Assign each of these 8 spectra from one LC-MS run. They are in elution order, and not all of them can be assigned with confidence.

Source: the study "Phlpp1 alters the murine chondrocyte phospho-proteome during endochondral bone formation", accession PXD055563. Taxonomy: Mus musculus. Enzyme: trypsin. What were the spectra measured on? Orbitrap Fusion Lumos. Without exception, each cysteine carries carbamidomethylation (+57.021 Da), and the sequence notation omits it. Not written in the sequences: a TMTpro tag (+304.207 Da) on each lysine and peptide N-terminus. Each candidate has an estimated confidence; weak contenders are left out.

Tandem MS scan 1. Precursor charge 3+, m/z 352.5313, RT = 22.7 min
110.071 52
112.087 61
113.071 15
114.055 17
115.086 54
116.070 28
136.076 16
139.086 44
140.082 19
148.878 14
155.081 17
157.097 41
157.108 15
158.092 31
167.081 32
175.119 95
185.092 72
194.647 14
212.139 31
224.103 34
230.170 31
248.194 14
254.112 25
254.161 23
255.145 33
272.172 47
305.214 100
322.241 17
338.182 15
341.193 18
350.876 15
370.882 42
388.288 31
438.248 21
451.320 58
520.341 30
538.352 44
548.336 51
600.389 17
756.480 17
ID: SVGFADR
Match probability: 80%
Annotated peaks:
110.071 52 unassigned
112.087 61 imm(R-NH3)
113.071 15 unassigned
114.055 17 unassigned
115.086 54 unassigned
116.070 28 unassigned
136.076 16 unassigned
139.086 44 unassigned
140.082 19 unassigned
148.878 14 unassigned
155.081 17 unassigned
157.097 41 unassigned
157.108 15 y1-H2O
158.092 31 y1-NH3
167.081 32 unassigned
175.119 95 y1
185.092 72 unassigned
194.647 14 unassigned
212.139 31 unassigned
224.103 34 unassigned
230.170 31 unassigned
248.194 14 unassigned
254.112 25 unassigned
254.161 23 unassigned
255.145 33 unassigned
272.172 47 unassigned
305.214 100 intact tag
322.241 17 unassigned
338.182 15 unassigned
341.193 18 unassigned
350.876 15 unassigned
370.882 42 unassigned
388.288 31 unassigned
438.248 21 unassigned
451.320 58 unassigned
520.341 30 a3
538.352 44 unassigned
548.336 51 b3
600.389 17 unassigned
756.480 17 unassigned

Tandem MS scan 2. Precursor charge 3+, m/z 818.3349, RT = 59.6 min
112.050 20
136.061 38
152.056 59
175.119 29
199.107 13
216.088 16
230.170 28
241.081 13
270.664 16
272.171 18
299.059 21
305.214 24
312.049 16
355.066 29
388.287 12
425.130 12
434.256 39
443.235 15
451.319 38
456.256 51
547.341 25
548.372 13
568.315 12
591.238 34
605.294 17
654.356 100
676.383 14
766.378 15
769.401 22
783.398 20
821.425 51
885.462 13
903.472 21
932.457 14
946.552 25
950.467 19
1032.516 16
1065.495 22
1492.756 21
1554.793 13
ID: ELES[+79.9663]GTEES[+79.9663]DEEPTPSPR
Match probability: 80%
Close rivals: ELESGT[+79.9663]EES[+79.9663]DEEPTPSPR, 20%
The doubt is over which residue is modified.
Annotated peaks (best match):
112.050 20 unassigned
136.061 38 unassigned
152.056 59 unassigned
175.119 29 y1
199.107 13 unassigned
216.088 16 unassigned
230.170 28 unassigned
241.081 13 unassigned
270.664 16 unassigned
272.171 18 y2
299.059 21 unassigned
305.214 24 intact tag
312.049 16 unassigned
355.066 29 unassigned
388.287 12 unassigned
425.130 12 unassigned
434.256 39 b1
443.235 15 unassigned
451.319 38 unassigned
456.256 51 y4
547.341 25 b2
548.372 13 unassigned
568.315 12 unassigned
591.238 34 unassigned
605.294 17 unassigned
654.356 100 y6
676.383 14 b3
766.378 15 y7-NH3
769.401 22 unassigned
783.398 20 y7
821.425 51 unassigned
885.462 13 unassigned
903.472 21 b6-H3PO4
932.457 14 unassigned
946.552 25 unassigned
950.467 19 unassigned
1032.516 16 b7-H3PO4
1065.495 22 unassigned
1492.756 21 unassigned
1554.793 13 unassigned

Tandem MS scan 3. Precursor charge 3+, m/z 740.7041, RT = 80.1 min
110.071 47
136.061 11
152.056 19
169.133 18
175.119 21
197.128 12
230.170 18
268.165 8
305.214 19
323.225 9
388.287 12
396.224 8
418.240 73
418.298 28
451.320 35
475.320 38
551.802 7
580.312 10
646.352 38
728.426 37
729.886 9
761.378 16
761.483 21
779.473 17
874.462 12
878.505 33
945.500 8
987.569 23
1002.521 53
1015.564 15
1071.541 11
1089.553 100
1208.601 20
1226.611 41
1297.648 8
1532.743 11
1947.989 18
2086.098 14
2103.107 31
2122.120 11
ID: LGPSS[+79.9663]PAHSGALDLDGVSR
Match probability: 70%
Close rivals: LGPS[+79.9663]SPAHSGALDLDGVSR, 30%
The doubt is over which residue is modified.
Annotated peaks (best match):
110.071 47 imm(H)
136.061 11 unassigned
152.056 19 unassigned
169.133 18 unassigned
175.119 21 y1
197.128 12 unassigned
230.170 18 unassigned
268.165 8 unassigned
305.214 19 intact tag
323.225 9 unassigned
388.287 12 unassigned
396.224 8 unassigned
418.240 73 y4
418.298 28 b1
451.320 35 unassigned
475.320 38 b2
551.802 7 unassigned
580.312 10 unassigned
646.352 38 y6
728.426 37 b5-H3PO4
729.886 9 unassigned
761.378 16 y7
761.483 21 unassigned
779.473 17 unassigned
874.462 12 y8
878.505 33 unassigned
945.500 8 y9
987.569 23 unassigned
1002.521 53 y10
1015.564 15 unassigned
1071.541 11 y11-H2O
1089.553 100 y11
1208.601 20 y12-H2O
1226.611 41 y12
1297.648 8 y13
1532.743 11 unassigned
1947.989 18 unassigned
2086.098 14 unassigned
2103.107 31 unassigned
2122.120 11 unassigned

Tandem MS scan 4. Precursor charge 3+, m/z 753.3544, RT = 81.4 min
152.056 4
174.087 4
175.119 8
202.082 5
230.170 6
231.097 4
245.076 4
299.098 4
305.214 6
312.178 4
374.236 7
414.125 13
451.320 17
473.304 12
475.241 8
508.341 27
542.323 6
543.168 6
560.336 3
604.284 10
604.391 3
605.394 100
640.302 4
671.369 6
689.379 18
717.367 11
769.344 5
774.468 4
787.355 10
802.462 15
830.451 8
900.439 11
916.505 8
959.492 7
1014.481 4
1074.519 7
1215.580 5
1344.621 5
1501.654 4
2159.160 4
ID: S[+79.9663]VSEINS[+79.9663]DDELPGK
Match probability: 99%
Annotated peaks:
152.056 4 unassigned
174.087 4 unassigned
175.119 8 unassigned
202.082 5 unassigned
230.170 6 unassigned
231.097 4 unassigned
245.076 4 int DE
299.098 4 unassigned
305.214 6 intact tag
312.178 4 unassigned
374.236 7 unassigned
414.125 13 unassigned
451.320 17 y1
473.304 12 b2-H3PO4
475.241 8 unassigned
508.341 27 y2
542.323 6 unassigned
543.168 6 unassigned
560.336 3 b3-H3PO4
604.284 10 unassigned
604.391 3 unassigned
605.394 100 y3
640.302 4 b3-H2O
671.369 6 unassigned
689.379 18 b4-H3PO4
717.367 11 unassigned
769.344 5 b4-H2O
774.468 4 unassigned
787.355 10 b4
802.462 15 b5-H3PO4
830.451 8 unassigned
900.439 11 b5
916.505 8 b6-H3PO4
959.492 7 unassigned
1014.481 4 b6
1074.519 7 unassigned
1215.580 5 unassigned
1344.621 5 unassigned
1501.654 4 unassigned
2159.160 4 unassigned

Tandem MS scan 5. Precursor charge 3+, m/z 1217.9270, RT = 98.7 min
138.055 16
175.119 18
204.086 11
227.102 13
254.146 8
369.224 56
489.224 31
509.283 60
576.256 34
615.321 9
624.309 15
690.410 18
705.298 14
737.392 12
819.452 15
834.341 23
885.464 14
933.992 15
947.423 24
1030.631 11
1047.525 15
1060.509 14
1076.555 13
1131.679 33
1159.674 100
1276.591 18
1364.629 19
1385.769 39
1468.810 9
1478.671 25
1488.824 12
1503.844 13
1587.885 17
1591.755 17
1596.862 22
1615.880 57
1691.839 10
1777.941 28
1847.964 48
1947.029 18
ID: RVVANVSEPETQYSVLNSNDYFIDAS[+79.9663]PPR
Match probability: 90%
Annotated peaks:
138.055 16 unassigned
175.119 18 y1
204.086 11 unassigned
227.102 13 int EP
254.146 8 unassigned
369.224 56 y3
489.224 31 unassigned
509.283 60 y5-H3PO4
576.256 34 unassigned
615.321 9 unassigned
624.309 15 y6-H3PO4
690.410 18 unassigned
705.298 14 unassigned
737.392 12 y7-H3PO4
819.452 15 unassigned
834.341 23 unassigned
885.464 14 unassigned
933.992 15 unassigned
947.423 24 unassigned
1030.631 11 b7
1047.525 15 y9-H3PO4
1060.509 14 unassigned
1076.555 13 unassigned
1131.679 33 a8
1159.674 100 b8
1276.591 18 y11-H3PO4
1364.629 19 unassigned
1385.769 39 b10
1468.810 9 b11-H2O
1478.671 25 unassigned
1488.824 12 unassigned
1503.844 13 unassigned
1587.885 17 unassigned
1591.755 17 unassigned
1596.862 22 b12-H2O
1615.880 57 unassigned
1691.839 10 unassigned
1777.941 28 b13
1847.964 48 unassigned
1947.029 18 unassigned

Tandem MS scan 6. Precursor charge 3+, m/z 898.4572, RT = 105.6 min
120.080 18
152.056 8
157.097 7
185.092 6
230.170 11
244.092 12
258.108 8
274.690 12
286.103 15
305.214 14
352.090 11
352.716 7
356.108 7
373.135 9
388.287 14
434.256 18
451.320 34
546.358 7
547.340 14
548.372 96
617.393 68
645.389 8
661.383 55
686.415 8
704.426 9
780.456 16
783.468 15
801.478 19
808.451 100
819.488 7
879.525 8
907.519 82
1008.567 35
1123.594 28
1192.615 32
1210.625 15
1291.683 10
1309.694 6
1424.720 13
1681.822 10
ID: ELNFVTDSVDQELPSS[+79.9663]PK
Match probability: 95%
Annotated peaks:
120.080 18 imm(F)
152.056 8 unassigned
157.097 7 int PS-CO
185.092 6 int PS
230.170 11 unassigned
244.092 12 int DQ
258.108 8 int QE
274.690 12 y2++
286.103 15 unassigned
305.214 14 intact tag
352.090 11 int PSS[+79.9663]
352.716 7 y4-H3PO4++
356.108 7 unassigned
373.135 9 int DQE
388.287 14 unassigned
434.256 18 b1
451.320 34 y1
546.358 7 unassigned
547.340 14 b2
548.372 96 y2
617.393 68 y3-H3PO4
645.389 8 unassigned
661.383 55 b3
686.415 8 unassigned
704.426 9 y4-H3PO4
780.456 16 a4
783.468 15 unassigned
801.478 19 y5-H3PO4
808.451 100 b4
819.488 7 unassigned
879.525 8 a5
907.519 82 b5
1008.567 35 b6
1123.594 28 b7
1192.615 32 b8-H2O
1210.625 15 b8
1291.683 10 b9-H2O
1309.694 6 b9
1424.720 13 b10
1681.822 10 b12

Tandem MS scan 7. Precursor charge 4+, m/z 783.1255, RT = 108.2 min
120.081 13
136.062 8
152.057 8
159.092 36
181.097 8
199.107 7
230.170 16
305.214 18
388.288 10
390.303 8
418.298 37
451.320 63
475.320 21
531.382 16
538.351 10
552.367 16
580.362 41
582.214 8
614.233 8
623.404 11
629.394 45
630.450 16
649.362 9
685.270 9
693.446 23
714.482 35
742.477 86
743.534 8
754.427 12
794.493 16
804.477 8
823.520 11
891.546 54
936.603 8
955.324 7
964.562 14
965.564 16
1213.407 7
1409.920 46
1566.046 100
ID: LGPGLPQDGS[+79.9663]DEEDEEWPTLEK
Match probability: 90%
Annotated peaks:
120.081 13 unassigned
136.062 8 unassigned
152.057 8 unassigned
159.092 36 imm(W)
181.097 8 int PT-H2O
199.107 7 int PT
230.170 16 unassigned
305.214 18 intact tag
388.288 10 unassigned
390.303 8 a1
418.298 37 b1
451.320 63 y1
475.320 21 b2
531.382 16 unassigned
538.351 10 unassigned
552.367 16 unassigned
580.362 41 y2
582.214 8 unassigned
614.233 8 unassigned
623.404 11 unassigned
629.394 45 b4
630.450 16 unassigned
649.362 9 unassigned
685.270 9 unassigned
693.446 23 y3
714.482 35 a5
742.477 86 b5
743.534 8 unassigned
754.427 12 unassigned
794.493 16 y4
804.477 8 unassigned
823.520 11 unassigned
891.546 54 y5
936.603 8 unassigned
955.324 7 unassigned
964.562 14 unassigned
965.564 16 unassigned
1213.407 7 unassigned
1409.920 46 unassigned
1566.046 100 unassigned

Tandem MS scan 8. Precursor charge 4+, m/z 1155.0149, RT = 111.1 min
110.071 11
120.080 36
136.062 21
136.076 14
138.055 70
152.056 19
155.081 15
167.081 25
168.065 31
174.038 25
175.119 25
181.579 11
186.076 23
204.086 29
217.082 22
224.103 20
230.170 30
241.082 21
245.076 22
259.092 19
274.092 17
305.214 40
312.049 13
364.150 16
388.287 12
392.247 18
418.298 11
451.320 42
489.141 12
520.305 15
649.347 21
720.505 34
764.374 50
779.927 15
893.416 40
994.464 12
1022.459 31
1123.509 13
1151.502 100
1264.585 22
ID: SQEDEEEISTS[+79.9663]PGVS[+79.9663]EFVSDAFDTCSLNQEDLRK
Match probability: 15%
Close rivals: SQEDEEEISTS[+79.9663]PGVSEFVS[+79.9663]DAFDTCSLNQEDLRK, 15%; SQEDEEEISTS[+79.9663]PGVSEFVSDAFDTCS[+79.9663]LNQEDLRK, 15%; SQEDEEEIS[+79.9663]TS[+79.9663]PGVSEFVSDAFDTCSLNQEDLRK, 10%
The doubt is over which residue is modified.
Annotated peaks (best match):
110.071 11 unassigned
120.080 36 imm(F)
136.062 21 unassigned
136.076 14 unassigned
138.055 70 unassigned
152.056 19 unassigned
155.081 15 unassigned
167.081 25 unassigned
168.065 31 unassigned
174.038 25 unassigned
175.119 25 unassigned
181.579 11 unassigned
186.076 23 unassigned
204.086 29 unassigned
217.082 22 unassigned
224.103 20 unassigned
230.170 30 unassigned
241.082 21 unassigned
245.076 22 unassigned
259.092 19 unassigned
274.092 17 unassigned
305.214 40 intact tag
312.049 13 unassigned
364.150 16 int FDT
388.287 12 unassigned
392.247 18 b1
418.298 11 unassigned
451.320 42 y1
489.141 12 unassigned
520.305 15 b2
649.347 21 b3
720.505 34 y3
764.374 50 b4
779.927 15 unassigned
893.416 40 b5
994.464 12 a6
1022.459 31 b6
1123.509 13 a7
1151.502 100 b7
1264.585 22 b8